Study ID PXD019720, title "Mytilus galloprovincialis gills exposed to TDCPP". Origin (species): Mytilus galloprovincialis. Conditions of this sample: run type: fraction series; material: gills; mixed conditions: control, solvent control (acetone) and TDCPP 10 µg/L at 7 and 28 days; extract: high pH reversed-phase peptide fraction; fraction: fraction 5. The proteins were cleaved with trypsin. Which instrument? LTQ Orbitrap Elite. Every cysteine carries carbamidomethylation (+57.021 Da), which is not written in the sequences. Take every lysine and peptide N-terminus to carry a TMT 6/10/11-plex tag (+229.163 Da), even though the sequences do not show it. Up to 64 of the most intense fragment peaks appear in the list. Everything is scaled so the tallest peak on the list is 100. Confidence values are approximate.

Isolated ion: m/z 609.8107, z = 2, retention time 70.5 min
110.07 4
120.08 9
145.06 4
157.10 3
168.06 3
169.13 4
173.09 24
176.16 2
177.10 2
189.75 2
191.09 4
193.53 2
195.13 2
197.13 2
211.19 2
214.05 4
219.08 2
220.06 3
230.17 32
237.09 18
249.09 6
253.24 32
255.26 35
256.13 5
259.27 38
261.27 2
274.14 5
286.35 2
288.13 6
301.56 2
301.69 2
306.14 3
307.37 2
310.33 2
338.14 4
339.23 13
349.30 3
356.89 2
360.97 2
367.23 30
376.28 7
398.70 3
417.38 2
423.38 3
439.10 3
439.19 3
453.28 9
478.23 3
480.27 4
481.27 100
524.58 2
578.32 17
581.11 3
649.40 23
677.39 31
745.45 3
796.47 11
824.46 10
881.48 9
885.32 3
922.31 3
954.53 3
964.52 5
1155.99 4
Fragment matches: 237.09: y2 +M[Oxidation]A; 338.14: y3 +T; 367.23: b1 +H; 481.27: b2 +N; 578.32: b3 +P; 677.39: b4 +V; 824.46: b5 +F; 881.48: b6 +G; 173.09: y2-CH4SO; 219.08: y2-H2O; 274.14: y3-CH4SO; 478.23: y5-CH4SO; 964.52: b7-H2O; 339.23: a1; 453.28: a2; 649.40: a4; 796.47: a5; 169.13: PV-CO internal; 197.13: PV internal; 249.09: TM[Oxidation] internal; 288.13: FGT-H2O internal; 306.14: FGT internal; 110.07: H immonium; 120.08: F immonium; 230.17: whole tag
Candidate: HNPVFGTM[Oxidation]A - 0.99
PTMs: oxidation on M8; Matched intensity: 64%; Backbone bonds with an ion: 7 of 8; Neutral mass: 1217.607 Da; Residues the ladder does not order: M8-A9